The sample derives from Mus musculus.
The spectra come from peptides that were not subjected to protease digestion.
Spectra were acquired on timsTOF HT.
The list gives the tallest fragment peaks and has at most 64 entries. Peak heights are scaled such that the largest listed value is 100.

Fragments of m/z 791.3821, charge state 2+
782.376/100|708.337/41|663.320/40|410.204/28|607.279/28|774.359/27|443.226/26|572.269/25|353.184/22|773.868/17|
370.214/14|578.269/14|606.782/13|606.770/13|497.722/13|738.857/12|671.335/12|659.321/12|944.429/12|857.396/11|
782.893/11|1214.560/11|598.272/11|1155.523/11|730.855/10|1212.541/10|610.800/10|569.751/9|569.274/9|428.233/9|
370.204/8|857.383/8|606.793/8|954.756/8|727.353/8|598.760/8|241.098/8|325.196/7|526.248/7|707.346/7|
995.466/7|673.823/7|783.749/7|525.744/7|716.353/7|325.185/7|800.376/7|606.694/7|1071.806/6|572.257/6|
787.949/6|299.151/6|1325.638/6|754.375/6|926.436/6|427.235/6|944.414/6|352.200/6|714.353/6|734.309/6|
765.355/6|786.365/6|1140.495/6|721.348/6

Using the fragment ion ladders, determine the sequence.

The precursor ion at m/z 791.3821 carries charge 2+, so its neutral mass is 1580.750 Da.

y ions in order from the C-terminus, measured from water plus a proton (19.018):
y(n) 443.226: +424.208 = unidentified residues
y(n) 572.269: +129.043 = E
y(n) 671.335: +99.066 = V
y(n) 800.376: +129.041 = E
y(n) 857.396: +57.020 = G
y(n) 944.429: +87.033 = S
y(n) 1155.523: +211.094 = possibly N + P (order not shown)
y(n) 1212.541: +57.018 = G
y(n) 1325.638: +113.097 = L/I
Gap from the last y ion to MH+: 256.12 = perhaps Q + Q

b-ion ladder, read starting at the N-terminus, from a single proton (1.007):
b(n) 370.204: +369.197 = unidentified residues
b(n) 427.235: +57.031 = G
b(n) 782.376: +355.141 = unidentified residues

Partial sequence: {256.12}LG{211.094}SGEVE{424.208}. Any L could be I.

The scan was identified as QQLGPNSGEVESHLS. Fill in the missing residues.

QQ accounts for the 256.12 gap (calc. 256.117).
PN accounts for the 211.094 gap (calc. 211.096).
SHLS accounts for the 424.208 gap (calc. 424.207).
Total: 1580.743 Da calculated, 1580.750 Da from the precursor.

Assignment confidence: 0.99
Fragment ions: b3-H2O 352.20; b3-NH3 353.18; b3 370.20; b4-NH3 410.20; b4 427.24; y4 443.23; y11-NH3^2 569.75; y5 572.27; y11^2 578.27; y12-NH3^2 598.27; y12^2 606.78; y13^2 663.32; y6 671.34; b7-H2O 707.35; b7-NH3 708.34; y14^2 727.35; b14^2 738.86; b8-NH3 765.36; b8 782.38; y7 800.38; y8 857.40; y9-H2O 926.44; y9 944.43; y11 1155.52; y12 1212.54; y13 1325.64